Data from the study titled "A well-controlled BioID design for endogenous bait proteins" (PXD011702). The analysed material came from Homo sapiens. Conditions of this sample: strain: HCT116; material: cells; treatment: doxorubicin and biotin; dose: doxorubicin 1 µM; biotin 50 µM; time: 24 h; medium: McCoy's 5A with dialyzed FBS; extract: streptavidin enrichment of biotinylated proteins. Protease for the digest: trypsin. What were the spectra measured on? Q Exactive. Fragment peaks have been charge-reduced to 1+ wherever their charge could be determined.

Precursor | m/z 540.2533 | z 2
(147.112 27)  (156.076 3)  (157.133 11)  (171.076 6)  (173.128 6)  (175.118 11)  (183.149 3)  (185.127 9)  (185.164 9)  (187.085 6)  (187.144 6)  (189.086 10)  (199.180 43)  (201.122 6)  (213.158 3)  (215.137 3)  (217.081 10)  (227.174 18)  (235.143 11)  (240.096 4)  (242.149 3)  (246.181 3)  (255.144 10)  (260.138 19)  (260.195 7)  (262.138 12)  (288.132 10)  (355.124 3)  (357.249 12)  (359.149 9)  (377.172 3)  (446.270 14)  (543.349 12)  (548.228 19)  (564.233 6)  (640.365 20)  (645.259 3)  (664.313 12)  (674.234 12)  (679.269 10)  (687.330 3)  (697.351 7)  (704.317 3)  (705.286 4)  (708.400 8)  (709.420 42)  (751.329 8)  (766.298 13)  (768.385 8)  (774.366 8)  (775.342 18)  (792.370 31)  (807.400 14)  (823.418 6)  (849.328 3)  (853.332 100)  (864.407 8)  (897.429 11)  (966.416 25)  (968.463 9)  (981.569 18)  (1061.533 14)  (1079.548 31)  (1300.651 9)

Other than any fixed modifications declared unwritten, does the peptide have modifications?
Nope.

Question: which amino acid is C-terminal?
It is lysine (K).

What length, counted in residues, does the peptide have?
A total of 10 residues.

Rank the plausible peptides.
  ILSSMGNDDK: almost certain

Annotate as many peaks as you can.
y8 853.33, a2 199.18, y1 147.11, y9 966.42, y5 548.23, b2 227.17, y7 766.30, y2 262.14, y6 679.27

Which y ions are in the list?
y1, y2, y5, y6, y7, y8 and y9.

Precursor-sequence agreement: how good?
Theoretical m/z 540.2555; mass error -4.1 ppm.

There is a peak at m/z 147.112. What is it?
The identity of the m/z 147.112 peak is y1: the last residue (K), charge 1+.

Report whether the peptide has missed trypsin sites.
No missed cleavages.